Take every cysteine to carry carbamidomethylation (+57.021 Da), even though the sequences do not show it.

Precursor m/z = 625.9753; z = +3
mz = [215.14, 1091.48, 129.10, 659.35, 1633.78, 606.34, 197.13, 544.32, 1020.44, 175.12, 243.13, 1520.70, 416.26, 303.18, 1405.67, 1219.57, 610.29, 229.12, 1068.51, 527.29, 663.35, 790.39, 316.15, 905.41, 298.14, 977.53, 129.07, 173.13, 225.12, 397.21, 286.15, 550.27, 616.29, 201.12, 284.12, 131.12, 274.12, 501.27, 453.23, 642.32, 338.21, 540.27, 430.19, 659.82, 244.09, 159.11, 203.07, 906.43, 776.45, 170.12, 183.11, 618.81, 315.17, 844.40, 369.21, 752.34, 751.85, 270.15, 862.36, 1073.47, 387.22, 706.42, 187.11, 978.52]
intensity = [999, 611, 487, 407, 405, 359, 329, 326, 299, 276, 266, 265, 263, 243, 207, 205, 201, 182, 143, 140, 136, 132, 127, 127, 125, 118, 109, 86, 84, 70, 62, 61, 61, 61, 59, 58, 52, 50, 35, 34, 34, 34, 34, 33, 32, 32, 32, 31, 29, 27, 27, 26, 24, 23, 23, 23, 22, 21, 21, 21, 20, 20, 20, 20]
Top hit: EILDSVKADDMDQIQR
Confidence: almost certain
Error: -0.2 ppm | Bonds covered: 14 of 15 | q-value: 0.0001 | Protein's organism: Nitrososphaera viennensis | Residues whose order the peaks leave open: E1-I2
Annotation: 175.12 -> y1 | 303.18 -> y2 | 416.26 -> y3 | 544.32 -> y4 | 659.35 -> y5 | 790.39 -> y6 | 905.41 -> y7 | 1020.44 -> y8 | 1091.48 -> y9 | 1219.57 -> y10 | 610.29 -> y10^2+ | 659.82 -> y11^2+ | 1405.67 -> y12 | 1520.70 -> y13 | 1633.78 -> y14 | 243.13 -> b2 | 286.15 -> y2-17 | 527.29 -> y4-17 | 642.32 -> y5-17 | 1073.47 -> y9-18 | 751.85 -> y13-18^2+ | 752.34 -> y13-17^2+ | 225.12 -> b2-18 | 338.21 -> b3-18 | 453.23 -> b4-18 | 540.27 -> b5-18 | 1068.51 -> b10-18 | 215.14 -> a2 | 159.11 -> internal SV-28 | 187.11 -> internal SV | 201.12 -> internal LD-28 | 203.07 -> internal DS | 229.12 -> internal LD | 244.09 -> internal DQ | 298.14 -> internal LDS-18 | 315.17 -> internal KAD | 316.15 -> internal LDS | 430.19 -> internal KADD

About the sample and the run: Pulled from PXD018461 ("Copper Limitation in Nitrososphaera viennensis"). The specimen is from Nitrososphaera viennensis EN76. Conditions of this sample: strain: EN76; material: cells; treatment: copper limitation (TETA chelator); time: 13 days; extract: TRIzol protein extract. The sample was digested using trypsin. Instrument: Q Exactive Plus. Where isotope peaks gave a fragment's charge, it was converted to its singly charged m/z.